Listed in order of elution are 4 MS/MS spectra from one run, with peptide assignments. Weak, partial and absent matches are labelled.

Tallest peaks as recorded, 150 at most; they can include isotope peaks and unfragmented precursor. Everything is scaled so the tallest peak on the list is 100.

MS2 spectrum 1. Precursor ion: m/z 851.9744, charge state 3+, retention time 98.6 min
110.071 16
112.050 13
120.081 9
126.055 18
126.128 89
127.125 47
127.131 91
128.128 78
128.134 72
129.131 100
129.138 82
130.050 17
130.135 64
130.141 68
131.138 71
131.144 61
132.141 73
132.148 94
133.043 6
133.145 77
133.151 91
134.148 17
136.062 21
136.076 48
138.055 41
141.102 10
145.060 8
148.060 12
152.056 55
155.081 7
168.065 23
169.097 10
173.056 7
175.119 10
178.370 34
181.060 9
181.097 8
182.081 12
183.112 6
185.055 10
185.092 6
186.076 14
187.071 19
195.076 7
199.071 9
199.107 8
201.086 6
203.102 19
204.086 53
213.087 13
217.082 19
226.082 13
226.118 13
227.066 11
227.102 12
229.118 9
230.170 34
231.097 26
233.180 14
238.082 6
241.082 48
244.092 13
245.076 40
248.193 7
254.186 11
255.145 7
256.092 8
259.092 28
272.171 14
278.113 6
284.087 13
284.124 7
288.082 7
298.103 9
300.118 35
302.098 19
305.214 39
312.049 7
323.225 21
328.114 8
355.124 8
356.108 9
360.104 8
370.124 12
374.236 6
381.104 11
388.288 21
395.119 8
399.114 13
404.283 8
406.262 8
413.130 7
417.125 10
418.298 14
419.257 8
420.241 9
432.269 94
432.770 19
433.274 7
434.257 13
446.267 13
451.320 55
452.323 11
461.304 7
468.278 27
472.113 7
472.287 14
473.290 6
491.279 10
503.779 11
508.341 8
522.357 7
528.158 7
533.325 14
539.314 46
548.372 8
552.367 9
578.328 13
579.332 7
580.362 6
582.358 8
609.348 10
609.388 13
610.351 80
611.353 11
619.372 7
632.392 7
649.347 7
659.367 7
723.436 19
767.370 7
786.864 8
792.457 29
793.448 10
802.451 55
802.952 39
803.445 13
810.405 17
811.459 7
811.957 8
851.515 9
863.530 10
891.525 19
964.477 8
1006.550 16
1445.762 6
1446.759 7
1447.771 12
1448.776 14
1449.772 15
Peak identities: {"126.13": "reporter", "127.13": "reporter", "127.13": "reporter", "128.13": "reporter", "128.13": "reporter", "129.13": "reporter", "129.14": "reporter", "130.05": "y1-H2O", "130.14": "reporter", "130.14": "reporter", "131.14": "reporter", "131.14": "reporter", "132.14": "reporter", "132.15": "reporter", "133.04": "imm C(cam)", "133.15": "reporter", "133.15": "reporter", "134.15": "reporter", "136.08": "imm Y", "148.06": "y1", "231.10": "y2-H3PO4", "305.21": "intact tag", "468.28": "b1", "539.31": "b2", "582.36": "a3", "610.35": "b3", "611.35": "b3 13C", "723.44": "b4", "792.46": "b5-H3PO4", "891.53": "b6-H3PO4", "1006.55": "b7-H3PO4"}
Possible peptides:
1) (+304.21)-YAALS(+79.97)VDGEDEDEGDDC(+57.02)T(+79.97)E	0.99

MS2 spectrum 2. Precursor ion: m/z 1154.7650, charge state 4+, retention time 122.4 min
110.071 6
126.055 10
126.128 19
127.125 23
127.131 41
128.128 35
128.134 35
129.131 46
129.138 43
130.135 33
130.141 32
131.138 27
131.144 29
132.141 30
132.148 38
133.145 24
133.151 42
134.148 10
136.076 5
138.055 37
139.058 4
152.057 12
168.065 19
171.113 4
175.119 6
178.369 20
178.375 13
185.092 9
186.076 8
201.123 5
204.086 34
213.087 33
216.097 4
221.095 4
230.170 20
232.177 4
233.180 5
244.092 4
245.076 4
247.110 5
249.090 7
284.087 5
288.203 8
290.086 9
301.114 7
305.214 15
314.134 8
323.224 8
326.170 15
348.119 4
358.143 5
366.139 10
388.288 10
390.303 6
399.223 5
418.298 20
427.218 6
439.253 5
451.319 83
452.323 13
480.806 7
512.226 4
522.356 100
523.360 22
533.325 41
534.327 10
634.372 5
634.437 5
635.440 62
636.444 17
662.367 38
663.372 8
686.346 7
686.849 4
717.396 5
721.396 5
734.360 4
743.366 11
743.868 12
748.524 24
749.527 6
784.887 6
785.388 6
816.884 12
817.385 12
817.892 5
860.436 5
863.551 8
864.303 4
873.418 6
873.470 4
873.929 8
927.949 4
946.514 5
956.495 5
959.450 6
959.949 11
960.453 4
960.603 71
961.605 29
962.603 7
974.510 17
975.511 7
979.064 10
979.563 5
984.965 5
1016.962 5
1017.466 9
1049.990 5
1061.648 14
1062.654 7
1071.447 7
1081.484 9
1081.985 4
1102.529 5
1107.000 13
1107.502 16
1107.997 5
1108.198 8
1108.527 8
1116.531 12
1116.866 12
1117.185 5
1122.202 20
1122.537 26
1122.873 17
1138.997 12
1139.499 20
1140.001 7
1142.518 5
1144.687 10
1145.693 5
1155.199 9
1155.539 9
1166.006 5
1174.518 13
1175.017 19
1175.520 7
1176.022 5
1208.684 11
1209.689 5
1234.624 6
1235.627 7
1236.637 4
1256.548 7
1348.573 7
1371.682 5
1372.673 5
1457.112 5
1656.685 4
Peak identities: {"110.07": "imm H", "126.13": "reporter", "127.13": "reporter", "127.13": "reporter", "128.13": "reporter", "128.13": "reporter", "129.13": "reporter", "129.14": "reporter", "130.14": "reporter", "130.14": "reporter", "131.14": "reporter", "131.14": "reporter", "132.14": "reporter", "132.15": "reporter", "133.15": "reporter", "133.15": "reporter", "134.15": "reporter", "136.08": "imm Y", "171.11": "int. IG", "185.09": "int. PD-CO", "213.09": "int. PD", "216.10": "int. NT", "221.10": "int. M(+15.99)T-CO", "244.09": "int. NE", "245.08": "int. DE", "247.11": "int. VM(+15.99)", "249.09": "int. M(+15.99)T", "301.11": "int. EGN", "305.21": "intact tag", "314.13": "int. TPD", "326.17": "int. PDI", "390.30": "a1", "418.30": "b1", "427.22": "int. TPDI", "439.25": "int. PDIL", "451.32": "y1", "452.32": "y1 13C", "480.81": "y6++", "512.23": "int. PYHN", "522.36": "y2", "523.36": "y2 13C", "533.33": "b2", "534.33": "b2 13C", "634.37": "a3", "635.44": "y3", "636.44": "y3 13C", "662.37": "b3", "663.37": "b3 13C", "686.35": "b9++", "686.85": "b9++ 13C", "734.36": "b10-H2O++", "743.37": "b10++", "743.87": "b10++ 13C", "748.52": "y4", "749.53": "y4 13C", "816.88": "b11++", "817.39": "b11++ 13C", "817.89": "b11++ 13C2", "860.44": "y13-NH3++", "863.55": "y5", "873.42": "b12++", "873.47": "b5", "946.51": "a6", "956.50": "b6-H2O", "959.45": "b14++", "959.95": "b14++ 13C", "960.45": "b14++ 13C2", "960.60": "y6", "961.61": "y6 13C", "962.60": "y6 13C2", "974.51": "b6", "975.51": "b6 13C", "1016.96": "b15++", "1017.47": "b15++ 13C", "1061.65": "y7", "1062.65": "y7 13C", "1081.48": "b16++", "1081.99": "b16++ 13C", "1139.00": "b17++", "1139.50": "b17++ 13C", "1140.00": "b17++ 13C2", "1144.69": "y8-CH4SO", "1145.69": "y8-CH4SO 13C", "1174.52": "b18++", "1175.02": "b18++ 13C", "1175.52": "b18++ 13C2", "1176.02": "b18++ 13C3", "1208.68": "y8", "1209.69": "y8 13C", "1234.62": "b8", "1235.63": "b8 13C", "1236.64": "b8 13C2", "1348.57": "b21-NH3++", "1371.68": "b9"}
Possible peptides:
1) (+304.21)-IDEPNTPYHNM(+15.99)IGDDEDAYSDS(+79.97)EGNEVM(+15.99)TPDILAK(+304.21)	0.35
2) (+304.21)-IDEPNTPYHNM(+15.99)IGDDEDAY(+79.97)SDSEGNEVM(+15.99)TPDILAK(+304.21)	0.30
3) (+304.21)-IDEPNTPYHNM(+15.99)IGDDEDAYS(+79.97)DSEGNEVM(+15.99)TPDILAK(+304.21)	0.30

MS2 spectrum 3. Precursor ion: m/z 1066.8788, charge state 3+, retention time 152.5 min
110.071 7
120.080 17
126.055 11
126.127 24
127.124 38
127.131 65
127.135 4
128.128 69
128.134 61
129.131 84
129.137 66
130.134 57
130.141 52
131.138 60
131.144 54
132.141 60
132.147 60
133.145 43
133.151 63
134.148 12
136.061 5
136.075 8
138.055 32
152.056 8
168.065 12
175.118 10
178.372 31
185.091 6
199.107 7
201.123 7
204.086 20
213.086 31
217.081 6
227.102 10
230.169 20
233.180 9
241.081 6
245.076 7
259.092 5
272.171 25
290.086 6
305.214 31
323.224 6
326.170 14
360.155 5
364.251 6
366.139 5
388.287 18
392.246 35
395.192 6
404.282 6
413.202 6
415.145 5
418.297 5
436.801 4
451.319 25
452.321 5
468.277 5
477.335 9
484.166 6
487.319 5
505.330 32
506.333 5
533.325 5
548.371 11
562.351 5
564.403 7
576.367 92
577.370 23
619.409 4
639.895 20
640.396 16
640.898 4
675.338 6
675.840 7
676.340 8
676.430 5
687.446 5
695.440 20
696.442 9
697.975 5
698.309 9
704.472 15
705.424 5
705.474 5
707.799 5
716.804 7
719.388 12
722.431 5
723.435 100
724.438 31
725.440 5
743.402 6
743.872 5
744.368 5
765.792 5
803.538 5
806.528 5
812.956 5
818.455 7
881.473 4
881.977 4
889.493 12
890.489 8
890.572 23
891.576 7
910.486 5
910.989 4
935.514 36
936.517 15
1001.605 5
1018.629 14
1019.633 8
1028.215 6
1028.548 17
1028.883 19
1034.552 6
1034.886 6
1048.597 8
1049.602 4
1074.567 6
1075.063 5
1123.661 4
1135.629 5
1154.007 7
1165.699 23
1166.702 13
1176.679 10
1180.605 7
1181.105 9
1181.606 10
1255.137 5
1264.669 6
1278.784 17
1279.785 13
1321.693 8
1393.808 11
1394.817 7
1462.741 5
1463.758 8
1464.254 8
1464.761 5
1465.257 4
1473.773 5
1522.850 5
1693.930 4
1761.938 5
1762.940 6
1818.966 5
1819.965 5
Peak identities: {"120.08": "imm F", "126.13": "reporter", "127.12": "reporter", "127.13": "reporter", "127.14": "reporter", "128.13": "reporter", "128.13": "reporter", "129.13": "reporter", "129.14": "reporter", "130.13": "reporter", "130.14": "reporter", "131.14": "reporter", "131.14": "reporter", "132.14": "reporter", "132.15": "reporter", "133.15": "reporter", "133.15": "reporter", "134.15": "reporter", "175.12": "y1", "185.09": "int. PD-CO", "201.12": "int. LS", "213.09": "int. PD", "217.08": "int. SE", "245.08": "int. ED", "272.17": "y2", "305.21": "intact tag", "326.17": "int. PDL", "360.16": "int. FPD", "364.25": "a1", "392.25": "b1", "413.20": "int. PDLS", "477.34": "a2", "487.32": "b2-H2O", "505.33": "b2", "506.33": "b2 13C", "548.37": "a3", "576.37": "b3", "577.37": "b3 13C", "619.41": "int. SVK(+304.21)", "639.90": "y8++", "640.40": "y8++ 13C", "640.90": "y8++ 13C2", "687.45": "y3-NH3", "695.44": "a4", "696.44": "a4 13C", "704.47": "y3", "705.42": "b4-H2O", "705.47": "y3 13C", "723.44": "b4", "724.44": "b4 13C", "725.44": "b4 13C2", "803.54": "y4", "890.57": "y5", "891.58": "y5 13C", "935.51": "b6", "936.52": "b6 13C", "1001.61": "y6-NH3", "1018.63": "y6", "1019.63": "y6 13C", "1048.60": "b7", "1049.60": "b7 13C", "1135.63": "b8", "1165.70": "y7", "1166.70": "y7 13C", "1264.67": "b9", "1278.78": "y8", "1279.79": "y8 13C", "1321.69": "b10", "1393.81": "y9", "1394.82": "y9 13C", "1463.76": "b22-H3PO4++", "1464.25": "b22-H3PO4++ 13C", "1464.76": "b22-H3PO4++ 13C2", "1465.26": "b22-H3PO4++ 13C3", "1522.85": "y10"}
Possible peptides:
1) (+304.21)-SLAFPDLSEGSS(+79.97)TEDLFQSVK(+304.21)PR	0.40
2) (+304.21)-SLAFPDLSEGS(+79.97)STEDLFQSVK(+304.21)PR	0.35
3) (+304.21)-SLAFPDLSEGSST(+79.97)EDLFQSVK(+304.21)PR	0.25

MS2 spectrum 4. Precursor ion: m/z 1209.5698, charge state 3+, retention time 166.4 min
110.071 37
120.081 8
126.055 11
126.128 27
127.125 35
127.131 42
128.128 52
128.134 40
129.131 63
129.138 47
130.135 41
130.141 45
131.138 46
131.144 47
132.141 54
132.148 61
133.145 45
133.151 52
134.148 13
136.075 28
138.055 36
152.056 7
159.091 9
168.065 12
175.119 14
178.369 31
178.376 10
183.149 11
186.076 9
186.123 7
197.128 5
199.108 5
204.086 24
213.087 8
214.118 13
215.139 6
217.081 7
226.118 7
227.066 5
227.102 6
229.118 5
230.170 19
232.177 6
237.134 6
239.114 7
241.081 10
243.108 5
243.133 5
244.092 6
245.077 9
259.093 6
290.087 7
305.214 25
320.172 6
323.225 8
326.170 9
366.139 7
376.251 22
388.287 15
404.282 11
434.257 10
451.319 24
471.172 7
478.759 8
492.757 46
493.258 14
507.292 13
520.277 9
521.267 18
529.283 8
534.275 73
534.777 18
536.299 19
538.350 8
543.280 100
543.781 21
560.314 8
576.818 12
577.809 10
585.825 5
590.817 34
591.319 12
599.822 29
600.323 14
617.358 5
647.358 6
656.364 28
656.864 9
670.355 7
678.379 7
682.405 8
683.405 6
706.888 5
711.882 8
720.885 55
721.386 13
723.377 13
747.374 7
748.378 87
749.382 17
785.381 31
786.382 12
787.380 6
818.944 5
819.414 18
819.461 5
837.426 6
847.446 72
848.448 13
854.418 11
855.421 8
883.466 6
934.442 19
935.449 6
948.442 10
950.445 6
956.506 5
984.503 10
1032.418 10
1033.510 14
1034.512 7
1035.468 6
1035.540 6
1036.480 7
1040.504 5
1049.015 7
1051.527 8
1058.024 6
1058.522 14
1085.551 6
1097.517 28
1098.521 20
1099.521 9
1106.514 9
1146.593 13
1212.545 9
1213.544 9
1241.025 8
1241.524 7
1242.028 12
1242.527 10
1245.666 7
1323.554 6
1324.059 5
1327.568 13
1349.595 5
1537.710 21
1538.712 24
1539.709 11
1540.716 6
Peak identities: {"110.07": "imm H", "126.13": "reporter", "127.13": "reporter", "127.13": "reporter", "128.13": "reporter", "128.13": "reporter", "129.13": "reporter", "129.14": "reporter", "130.14": "reporter", "130.14": "reporter", "131.14": "reporter", "131.14": "reporter", "132.14": "reporter", "132.15": "reporter", "133.15": "reporter", "133.15": "reporter", "134.15": "reporter", "197.13": "int. TL-H2O", "213.09": "int. PD", "215.14": "int. TL", "217.08": "int. ES", "237.13": "int. VH", "239.11": "int. HT", "241.08": "int. EE-H2O", "243.13": "int. LE", "259.09": "int. EE", "305.21": "intact tag", "492.76": "b7++", "493.26": "b7++ 13C", "534.28": "b8-H2O++", "534.78": "b8-H2O++ 13C", "536.30": "b3", "543.28": "b8++", "543.78": "b8++ 13C", "590.82": "b9-H2O++", "591.32": "b9-H2O++ 13C", "599.82": "b9++", "600.32": "b9++ 13C", "647.36": "b10-H2O++", "656.36": "b10++", "656.86": "b10++ 13C", "711.88": "b11-H2O++", "720.89": "b11++", "721.39": "b11++ 13C", "748.38": "b5", "749.38": "b5 13C", "818.94": "b13-H3PO4++", "837.43": "y5-H3PO4", "847.45": "b6", "848.45": "b6 13C", "883.47": "b14-H3PO4++", "956.51": "a7", "984.50": "b7", "1032.42": "y6-H2O", "1049.02": "b17-H3PO4++", "1051.53": "y7-H3PO4", "1085.55": "b8"}
Possible peptides:
1) (+304.21)-GSSPDVHTLLEIT(+79.97)EESDAVLVDK(+304.21)S(+79.97)DSD	0.40
2) (+304.21)-GSSPDVHTLLEIT(+79.97)EESDAVLVDK(+304.21)SDS(+79.97)D	0.25
3) (+304.21)-GSSPDVHTLLEITEES(+79.97)DAVLVDK(+304.21)S(+79.97)DSD	0.15
4) (+304.21)-GSSPDVHTLLEITEES(+79.97)DAVLVDK(+304.21)SDS(+79.97)D	0.10

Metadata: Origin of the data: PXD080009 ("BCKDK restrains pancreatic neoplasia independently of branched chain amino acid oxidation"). Source organism: Mus musculus. Conditions of this sample: material: pancreas tissue; extract: phosphopeptide enrichment (Fe-NTA). Digestion: trypsin. Measured on Orbitrap Fusion Lumos (HCD).